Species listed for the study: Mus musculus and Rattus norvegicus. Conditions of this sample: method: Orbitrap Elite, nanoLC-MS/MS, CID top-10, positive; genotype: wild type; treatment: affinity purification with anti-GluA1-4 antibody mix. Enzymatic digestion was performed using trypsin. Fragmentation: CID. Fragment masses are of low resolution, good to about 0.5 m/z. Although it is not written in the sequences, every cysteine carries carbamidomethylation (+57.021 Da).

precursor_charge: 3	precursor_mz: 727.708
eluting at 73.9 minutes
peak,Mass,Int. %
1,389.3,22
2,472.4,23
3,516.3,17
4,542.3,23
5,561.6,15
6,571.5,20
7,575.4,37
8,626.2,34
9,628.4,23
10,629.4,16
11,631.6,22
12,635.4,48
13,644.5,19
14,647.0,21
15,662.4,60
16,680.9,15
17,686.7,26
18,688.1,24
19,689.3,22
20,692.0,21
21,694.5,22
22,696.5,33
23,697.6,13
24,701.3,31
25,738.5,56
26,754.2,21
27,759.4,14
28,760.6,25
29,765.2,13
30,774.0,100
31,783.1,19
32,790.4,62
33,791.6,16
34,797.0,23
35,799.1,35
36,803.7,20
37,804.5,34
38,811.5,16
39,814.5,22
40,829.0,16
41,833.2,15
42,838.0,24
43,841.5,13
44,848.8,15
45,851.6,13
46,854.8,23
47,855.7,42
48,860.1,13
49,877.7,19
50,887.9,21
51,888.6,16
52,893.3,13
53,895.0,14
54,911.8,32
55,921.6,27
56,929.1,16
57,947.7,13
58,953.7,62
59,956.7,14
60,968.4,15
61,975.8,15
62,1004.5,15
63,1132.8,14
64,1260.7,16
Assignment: VFLFQAPSLEQMQSWITR
Assignment confidence: 99%
Other possibilities: none
Explained intensity: 41%; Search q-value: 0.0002; Measured neutral mass: 2180.102 Da
Peak labels: y3 389.3 | y4 575.4 | b5 635.4 | y5 662.4 | b6-NH3 689.3 | b12++ 696.5 | y12++ 738.5 | b13++ 760.6 | y13++ 774.0 | y6 790.4 | y14++ 838.0 | y15++ 911.8 | y7 921.6 | b16++ 953.7 | b17++ 1004.5 | b11 1260.7